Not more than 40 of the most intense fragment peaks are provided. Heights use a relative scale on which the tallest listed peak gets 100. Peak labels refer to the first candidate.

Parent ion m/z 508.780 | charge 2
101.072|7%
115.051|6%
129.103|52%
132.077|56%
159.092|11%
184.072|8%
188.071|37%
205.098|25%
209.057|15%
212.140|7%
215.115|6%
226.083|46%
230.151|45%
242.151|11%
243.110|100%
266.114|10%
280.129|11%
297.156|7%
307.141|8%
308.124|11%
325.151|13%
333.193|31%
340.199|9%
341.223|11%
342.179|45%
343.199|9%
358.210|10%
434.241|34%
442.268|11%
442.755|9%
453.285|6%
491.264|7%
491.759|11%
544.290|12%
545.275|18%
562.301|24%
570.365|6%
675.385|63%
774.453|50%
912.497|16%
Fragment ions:
101.072 → imm. Q
159.092 → imm. W
205.098 → y1+
212.140 → int TK-H2O
215.115 → a2+
226.083 → b2-NH3+
230.151 → int TK
242.151 → int LQ
243.110 → b2+
325.151 → b3-NH3+
333.193 → y2+
340.199 → int QTK-H2O
342.179 → b3+
343.199 → int LQT
358.210 → int QTK
434.241 → y3+
442.268 → int VLQT
442.755 → y7-H2O++
544.290 → y4-H2O+
545.275 → y4-NH3+
562.301 → y4+
675.385 → y5+
774.453 → y6+
Proposed sequence: NQVLQTKW
Confidence: 99%
Other contenders: none found
Modified residues: none
Molecular formula: C46H73N13O13
Matched intensity: 68%
Bond coverage: 6 of 7
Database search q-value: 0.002
Stretches of unproven order: N1-Q2

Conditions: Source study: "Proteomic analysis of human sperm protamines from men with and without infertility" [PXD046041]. The biological source of the sample is Homo sapiens. Hypotonic sperm lysis, reduction/alkylation, HCl acid extraction and TCA precipitation of protamines; SDS-PAGE protamine 1/2 bands digested with trypsin, chymotrypsin or elastase; nanoLC C18 30 min gradient, Orbitrap Fusion Lumos data-dependent MS/MS. Sample details: material: sperm; extract: acid-extracted protamines, gel bands of protamine 1 and 2. Digestion was done with chymotrypsin. The instrument used was Orbitrap Fusion Lumos.